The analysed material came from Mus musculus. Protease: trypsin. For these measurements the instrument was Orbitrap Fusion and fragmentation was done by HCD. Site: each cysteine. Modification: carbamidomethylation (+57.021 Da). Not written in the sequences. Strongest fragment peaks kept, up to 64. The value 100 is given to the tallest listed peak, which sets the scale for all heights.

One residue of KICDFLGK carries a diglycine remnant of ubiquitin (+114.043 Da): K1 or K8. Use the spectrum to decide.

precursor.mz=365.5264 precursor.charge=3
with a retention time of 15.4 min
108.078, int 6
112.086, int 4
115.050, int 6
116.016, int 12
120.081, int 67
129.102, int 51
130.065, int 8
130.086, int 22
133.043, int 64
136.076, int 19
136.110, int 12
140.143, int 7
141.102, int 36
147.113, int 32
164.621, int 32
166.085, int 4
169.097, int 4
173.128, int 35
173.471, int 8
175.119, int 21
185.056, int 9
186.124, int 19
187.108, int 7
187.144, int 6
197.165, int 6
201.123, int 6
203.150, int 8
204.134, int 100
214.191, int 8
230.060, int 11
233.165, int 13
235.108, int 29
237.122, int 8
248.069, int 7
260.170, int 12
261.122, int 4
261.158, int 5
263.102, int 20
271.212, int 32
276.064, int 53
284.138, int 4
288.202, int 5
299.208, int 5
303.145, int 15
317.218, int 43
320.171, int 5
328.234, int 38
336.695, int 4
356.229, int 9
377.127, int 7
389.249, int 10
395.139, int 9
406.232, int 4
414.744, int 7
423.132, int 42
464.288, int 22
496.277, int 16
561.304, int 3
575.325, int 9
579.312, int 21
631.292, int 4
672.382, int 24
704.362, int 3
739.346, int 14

It sits on K1: K(+114.04)ICDFLGK. The evidence from y(1) at 147.113, y(2) at 204.134 and y(3) at 317.218 fits K1 and not K8.

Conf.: 0.99
Matched peaks: 120.081 Imm-F, 129.102 y(1)-H2O, 130.086 y(1)-NH3, 133.043 Imm-C(cam), 147.113 y(1), 186.124 y(2)-H2O, 187.108 y(2)-NH3, 204.134 y(2), 299.208 y(3)-H2O, 317.218 y(3), 328.234 a(2), 356.229 b(2), 423.132 internal CDF, 464.288 y(4), 561.304 y(5)-H2O, 579.312 y(5), 631.292 b(4), 739.346 y(6)